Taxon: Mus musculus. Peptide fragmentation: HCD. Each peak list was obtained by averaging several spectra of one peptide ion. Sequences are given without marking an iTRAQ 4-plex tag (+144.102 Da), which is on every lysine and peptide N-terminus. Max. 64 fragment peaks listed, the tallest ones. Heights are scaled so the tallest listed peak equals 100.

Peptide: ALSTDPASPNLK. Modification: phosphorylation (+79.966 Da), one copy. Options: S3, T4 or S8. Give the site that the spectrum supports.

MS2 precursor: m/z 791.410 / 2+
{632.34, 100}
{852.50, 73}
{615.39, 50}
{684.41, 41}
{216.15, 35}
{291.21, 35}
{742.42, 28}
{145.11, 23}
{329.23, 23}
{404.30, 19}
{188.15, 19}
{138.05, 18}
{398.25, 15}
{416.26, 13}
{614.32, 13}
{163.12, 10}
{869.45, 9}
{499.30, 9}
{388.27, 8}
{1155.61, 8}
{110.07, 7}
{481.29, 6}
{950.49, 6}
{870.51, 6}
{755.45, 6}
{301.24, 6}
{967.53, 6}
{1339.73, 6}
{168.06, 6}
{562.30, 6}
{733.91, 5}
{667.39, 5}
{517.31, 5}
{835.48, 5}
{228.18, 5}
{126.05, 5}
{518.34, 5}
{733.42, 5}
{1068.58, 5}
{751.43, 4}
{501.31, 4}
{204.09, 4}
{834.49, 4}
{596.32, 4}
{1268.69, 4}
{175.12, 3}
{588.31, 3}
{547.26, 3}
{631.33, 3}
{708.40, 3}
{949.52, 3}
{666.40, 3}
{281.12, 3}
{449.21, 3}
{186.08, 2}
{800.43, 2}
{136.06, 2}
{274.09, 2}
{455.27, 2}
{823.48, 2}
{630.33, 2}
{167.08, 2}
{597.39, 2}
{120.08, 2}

It is S8, and not T4, that fits b4 at 517.31, b5 at 632.34 and y7 at 950.49. Localization to S8 is in line with b3 at 416.26, b5 at 632.34 and y7 at 950.49; localization to S3 is not. S8 is the site: ALSTDPAS(ph)PNLK.

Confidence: very high, 99%
Peak labels: 145.11 tag ion, 188.15 a1, 216.15 b1, 291.21 y1, 301.24 a2, 329.23 b2, 388.27 a3, 398.25 b3-H2O, 404.30 y2, 416.26 b3, 499.30 b4-H2O, 501.31 y3-NH3, 517.31 b4, 518.34 y3, 614.32 b5-H2O, 615.39 y4, 632.34 b5, 684.41 y5-H3PO4, 742.42 precursor-H3PO4²⁺, 755.45 y6-H3PO4, 800.43 b7, 852.50 y7-H3PO4, 869.45 b8-H3PO4, 950.49 y7, 967.53 y8-H3PO4, 1068.58 y9-H3PO4, 1155.61 y10-H3PO4, 1268.69 y11-H3PO4